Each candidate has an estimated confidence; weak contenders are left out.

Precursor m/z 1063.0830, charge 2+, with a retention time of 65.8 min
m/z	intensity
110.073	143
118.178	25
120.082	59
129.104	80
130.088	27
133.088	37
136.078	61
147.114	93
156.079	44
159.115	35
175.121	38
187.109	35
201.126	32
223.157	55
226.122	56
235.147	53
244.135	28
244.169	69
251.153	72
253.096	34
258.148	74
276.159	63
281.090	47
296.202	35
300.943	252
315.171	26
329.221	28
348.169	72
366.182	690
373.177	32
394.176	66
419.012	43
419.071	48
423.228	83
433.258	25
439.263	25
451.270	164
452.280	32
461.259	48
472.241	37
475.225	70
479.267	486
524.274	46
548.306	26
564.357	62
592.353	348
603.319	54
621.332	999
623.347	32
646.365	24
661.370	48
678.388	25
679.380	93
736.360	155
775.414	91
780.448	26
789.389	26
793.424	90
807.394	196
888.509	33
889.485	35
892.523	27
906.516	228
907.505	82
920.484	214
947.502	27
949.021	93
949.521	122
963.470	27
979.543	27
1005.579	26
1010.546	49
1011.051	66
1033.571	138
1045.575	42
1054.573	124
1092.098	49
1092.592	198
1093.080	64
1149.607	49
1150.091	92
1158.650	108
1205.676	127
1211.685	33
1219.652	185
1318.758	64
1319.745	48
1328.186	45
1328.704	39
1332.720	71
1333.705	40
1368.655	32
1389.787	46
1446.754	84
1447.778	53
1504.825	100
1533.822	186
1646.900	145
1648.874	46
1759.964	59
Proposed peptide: LDHLLSNLWLLADPTFEK - near certain
Modified residues: none; Chemical formula: C100H153N23O28; Theoretical neutral mass: 2124.1255 Da; Precursor error: +12.2 ppm; Intensity explained: 74%; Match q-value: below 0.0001; Measured neutral mass: 2124.151 Da
Marked peaks: H immonium at 110.073, F immonium at 120.082, y_1-H2O at 129.104, y_1-NH3 at 130.088, y_1 at 147.114, a_2 at 201.126, int. HL-CO at 223.157, int. HL at 251.153, int. DH at 253.096, y_2-H2O at 258.148, y_2 at 276.159, int. LSN at 315.171, b_3-H2O at 348.169, b_3 at 366.182, y_3 at 423.228, a_4 at 451.270, b_4-H2O at 461.259, int. PTFE at 475.225, b_4 at 479.267, y_4 at 524.274, a_5 at 564.357, b_5 at 592.353, y_5-H2O at 603.319, y_5 at 621.332, b_6-H2O at 661.370, b_6 at 679.380, y_6 at 736.360, b_7-H2O at 775.414, y_7-H2O at 789.389, b_7 at 793.424, y_7 at 807.394, b_8-H2O at 888.509, b_8-NH3 at 889.485, b_8 at 906.516, y_8 at 920.484, y_16²⁺ at 949.021, y_16²⁺ isotope at 949.521, y_9 at 1033.571, parent-NH3²⁺ at 1054.573, b_9 at 1092.592, b_10 at 1205.676, y_10 at 1219.652, b_11 at 1318.758, y_11 at 1332.720, b_12 at 1389.787, y_12 at 1446.754, b_13 at 1504.825, y_13 at 1533.822, y_14 at 1646.900, y_15 at 1759.964

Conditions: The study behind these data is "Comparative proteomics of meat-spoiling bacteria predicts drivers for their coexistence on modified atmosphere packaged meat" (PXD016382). Sample conditions: material: bacterial cells; medium: meat simulation medium; time: exponential growth phase. Proteolysis: trypsin. Instrument: Q Exactive HF-X (fragmentation by HCD).